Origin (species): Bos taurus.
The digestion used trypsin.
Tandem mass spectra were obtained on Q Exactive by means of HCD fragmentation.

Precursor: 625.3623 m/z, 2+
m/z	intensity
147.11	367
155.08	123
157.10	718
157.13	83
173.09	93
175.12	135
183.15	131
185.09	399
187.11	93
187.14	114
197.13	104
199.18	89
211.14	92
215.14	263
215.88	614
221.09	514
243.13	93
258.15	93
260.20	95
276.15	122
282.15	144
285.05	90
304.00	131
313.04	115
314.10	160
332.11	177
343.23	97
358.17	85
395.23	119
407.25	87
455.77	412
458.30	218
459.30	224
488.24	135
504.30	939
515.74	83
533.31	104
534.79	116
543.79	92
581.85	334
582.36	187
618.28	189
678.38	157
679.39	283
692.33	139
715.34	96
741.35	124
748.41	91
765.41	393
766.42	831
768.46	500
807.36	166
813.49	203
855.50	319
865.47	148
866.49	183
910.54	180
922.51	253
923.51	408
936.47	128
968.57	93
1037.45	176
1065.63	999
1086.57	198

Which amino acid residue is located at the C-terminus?
K = lysine.

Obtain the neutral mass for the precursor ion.
M = (m/z − 1.00728) × 2 = 1248.710 Da.

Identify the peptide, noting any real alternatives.
SPPLSPVGATPVK, 99%

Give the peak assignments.
y11 at 1065.63 | a2 at 157.10 | y8 at 768.46 | b2 at 185.09 | y1 at 147.11 | y12 2+ at 581.85 | y9 at 855.50 | b7 at 678.38 | b3 at 282.15 | b4 at 395.23 | y11 2+ at 533.31 | y3 at 343.23 | y10 at 968.57